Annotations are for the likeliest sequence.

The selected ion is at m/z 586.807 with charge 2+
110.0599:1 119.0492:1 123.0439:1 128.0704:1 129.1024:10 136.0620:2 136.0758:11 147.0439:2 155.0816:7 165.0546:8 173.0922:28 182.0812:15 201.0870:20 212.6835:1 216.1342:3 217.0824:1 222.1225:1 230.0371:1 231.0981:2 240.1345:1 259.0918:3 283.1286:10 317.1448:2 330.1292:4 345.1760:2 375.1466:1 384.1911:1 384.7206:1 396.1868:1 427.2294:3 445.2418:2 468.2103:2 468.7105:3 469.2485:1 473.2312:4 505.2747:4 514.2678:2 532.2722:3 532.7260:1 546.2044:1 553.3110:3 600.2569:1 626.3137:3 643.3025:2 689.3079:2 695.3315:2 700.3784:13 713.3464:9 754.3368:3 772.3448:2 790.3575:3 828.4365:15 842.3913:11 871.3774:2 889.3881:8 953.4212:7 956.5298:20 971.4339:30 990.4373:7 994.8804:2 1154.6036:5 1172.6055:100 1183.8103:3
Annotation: 136.0758 immonium Y, 182.0812 y1, 217.0824 b2, 345.1760 b3, 445.2418 a4, 473.2312 b4, 553.3110 y4, 700.3784 y5, 828.4365 y6, 956.5298 y7, 1172.6055 precursor
Possible peptides:
#1 SEKQFSKRY, probability 0.99
PTMs: none
Chemical formula: C52H81N15O16
Share of listed intensity explained: 44%
Bonds covered: 5 of 8
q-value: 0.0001
Source protein: Ribosomal protein eL22-like (RPL22L1, Q6P5R6)
Position in protein: 68-76
Taxon: Homo sapiens
Observed mass: 1171.599 Da
Stretches of unproven order: S1-E2, S6-R8
Probably co-isolated: AEEESKGSATY (2+), giving 201.0870 b2, 283.1286 y2, 330.1292 b3, 546.2044 b5, 626.3137 y6, 713.3464 y7, 842.3913 y8, 889.3881 b9, 971.4339 y9, 990.4373 b10

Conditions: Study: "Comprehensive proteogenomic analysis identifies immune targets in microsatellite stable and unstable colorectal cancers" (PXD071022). Biological source: Homo sapiens. Sample details: material: primary tumor tissue (sigmoid colon); clinical group: colon adenocarcinoma; extract: HLA class I peptides (W6/32 immunoprecipitation). The spectra come from peptides that were not subjected to protease digestion. Instrument of acquisition: Orbitrap Ascend.